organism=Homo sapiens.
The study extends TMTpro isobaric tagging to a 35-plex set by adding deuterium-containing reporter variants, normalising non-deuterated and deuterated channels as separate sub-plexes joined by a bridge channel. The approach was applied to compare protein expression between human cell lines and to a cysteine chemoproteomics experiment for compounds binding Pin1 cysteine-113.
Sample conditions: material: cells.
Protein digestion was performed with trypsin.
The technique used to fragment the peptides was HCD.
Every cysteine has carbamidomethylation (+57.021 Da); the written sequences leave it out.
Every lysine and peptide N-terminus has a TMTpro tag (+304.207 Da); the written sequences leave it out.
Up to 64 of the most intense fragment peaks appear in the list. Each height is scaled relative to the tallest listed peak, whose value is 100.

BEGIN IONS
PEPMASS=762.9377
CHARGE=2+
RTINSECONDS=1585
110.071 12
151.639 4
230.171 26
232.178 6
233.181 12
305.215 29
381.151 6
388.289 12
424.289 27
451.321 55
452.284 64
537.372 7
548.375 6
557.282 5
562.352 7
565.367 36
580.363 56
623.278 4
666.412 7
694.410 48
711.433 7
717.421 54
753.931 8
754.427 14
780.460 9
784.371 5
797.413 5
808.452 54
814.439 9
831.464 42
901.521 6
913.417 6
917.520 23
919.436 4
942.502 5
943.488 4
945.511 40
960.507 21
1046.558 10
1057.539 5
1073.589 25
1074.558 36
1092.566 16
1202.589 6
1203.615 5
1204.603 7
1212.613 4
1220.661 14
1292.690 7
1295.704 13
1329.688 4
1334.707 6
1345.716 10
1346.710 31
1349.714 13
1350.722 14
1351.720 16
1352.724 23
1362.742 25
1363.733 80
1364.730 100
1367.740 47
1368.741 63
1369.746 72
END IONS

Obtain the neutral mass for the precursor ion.
1523.861 Da [(m/z − 1.00728) × 2].

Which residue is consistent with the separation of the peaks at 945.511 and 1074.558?
The residue mass of glutamate (E) is 129.043, which matches the gap of 129.047.

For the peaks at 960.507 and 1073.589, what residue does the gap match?
For a gap of 113.082, the match is leucine or isoleucine (L/I), with residue mass 113.084.

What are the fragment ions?
110.071 (immonium H) | 305.215 (whole tag) | 381.151 (internal-ENH) | 424.289 (a(1)) | 451.321 (y(1)) | 452.284 (b(1)) | 537.372 (a(2)) | 562.352 (y(2)-H2O) | 565.367 (b(2)) | 580.363 (y(2)) | 666.412 (a(3)) | 694.410 (b(3)) | 717.421 (y(3)) | 753.931 (prec-H2O²⁺) | 754.427 (prec-NH3²⁺) | 780.460 (a(4)) | 808.452 (b(4)) | 814.439 (y(4)-NH3) | 831.464 (y(4)) | 917.520 (a(5)) | 942.502 (y(5)-H2O) | 943.488 (y(5)-NH3) | 945.511 (b(5)) | 960.507 (y(5)) | 1046.558 (a(6)) | 1073.589 (y(6)) | 1074.558 (b(6))

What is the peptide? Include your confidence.
FLENHEK, near certain, 99%

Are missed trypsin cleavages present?
Count: 0.